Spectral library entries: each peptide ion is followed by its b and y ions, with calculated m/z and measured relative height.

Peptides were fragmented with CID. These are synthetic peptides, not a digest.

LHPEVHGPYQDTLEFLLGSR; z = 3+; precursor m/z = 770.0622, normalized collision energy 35
m=251.150 i=7 "b2", m=319.172 i=1 "y3", m=432.257 i=2 "y4"
m=545.341 i=1 "y5", m=637.302 i=1 "b11 2+", m=687.826 i=1 "b12 2+"
m=692.409 i=3 "y6", m=713.373 i=2 "b6", m=744.367 i=3 "b13 2+"
m=798.407 i=1 "y14 2+", m=808.889 i=3 "b14 2+", m=821.452 i=3 "y7"
m=866.936 i=2 "y15 2+", m=867.447 i=2 "b8", m=882.423 i=3 "b15 2+"
m=916.471 i=1 "y16 2+", m=938.965 i=4 "b16 2+", m=995.507 i=5 "b17 2+"
m=1024.018 i=2 "b18 2+", m=1029.518 i=100 "y18 2+", m=1030.510 i=35 "b9"
m=1035.583 i=2 "y9"

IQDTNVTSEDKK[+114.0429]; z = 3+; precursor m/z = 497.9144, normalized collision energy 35
m=195.129 i=1 "y2 2+", m=242.150 i=22 "b2", m=252.642 i=9 "y3 2+"
m=261.156 i=10 "y1", m=317.164 i=2 "y4 2+", m=357.177 i=6 "b3"
m=360.680 i=32 "y5 2+", m=389.251 i=8 "y2", m=411.204 i=68 "y6 2+"
m=458.225 i=4 "b4", m=460.738 i=51 "y7 2+", m=504.278 i=18 "y3"
m=517.759 i=2 "y8 2+", m=568.283 i=7 "y9 2+", m=572.267 i=43 "b5"
m=616.294 i=8 "b11 2+", m=625.797 i=91 "y10 2+", m=633.320 i=42 "y4"
m=671.336 i=62 "b6", m=689.826 i=38 "y11 2+", m=720.352 i=100 "y5"
m=772.384 i=10 "b7", m=821.400 i=31 "y6"

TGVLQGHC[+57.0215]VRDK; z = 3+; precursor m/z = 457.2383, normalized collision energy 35
m=159.076 i=5 "b2", m=258.145 i=9 "b3", m=371.229 i=2 "b4"
m=407.703 i=1 "y6 2+", m=427.203 i=1 "b8 2+", m=436.214 i=13 "y7 2+"
m=500.243 i=18 "y8 2+", m=556.785 i=100 "y9 2+", m=606.319 i=32 "y10 2+"
m=612.301 i=7 "b11 2+", m=634.830 i=21 "y11 2+"

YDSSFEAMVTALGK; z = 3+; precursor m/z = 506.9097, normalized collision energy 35
m=204.134 i=4 "y2", m=245.155 i=4 "y5 2+", m=294.689 i=7 "y6 2+"
m=317.218 i=7 "y3", m=360.210 i=14 "y7 2+", m=388.255 i=14 "y4"
m=395.728 i=11 "y8 2+", m=453.162 i=11 "b4", m=460.250 i=36 "y9 2+"
m=489.303 i=100 "y5", m=577.300 i=14 "y11 2+", m=588.372 i=50 "y6"
m=600.230 i=18 "b5", m=620.816 i=14 "y12 2+", m=678.329 i=4 "y13 2+"
m=719.412 i=14 "y7", m=729.273 i=7 "b6", m=790.449 i=11 "y8"
m=800.310 i=11 "b7", m=931.350 i=7 "b8"

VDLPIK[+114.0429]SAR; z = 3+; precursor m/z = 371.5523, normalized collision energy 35
m=175.119 i=9 "y1", m=215.103 i=20 "b2", m=246.156 i=8 "y2"
m=288.167 i=81 "y4 2+", m=328.187 i=21 "b3", m=333.188 i=82 "y3"
m=344.709 i=10 "y5 2+", m=390.734 i=19 "b6 2+", m=393.235 i=100 "y6 2+"
m=425.239 i=16 "b4", m=434.250 i=3 "b7 2+", m=449.777 i=70 "y7 2+"
m=469.769 i=3 "b8 2+", m=507.291 i=43 "y8 2+", m=538.324 i=25 "b5"
m=575.326 i=6 "y4", m=785.463 i=1 "y6"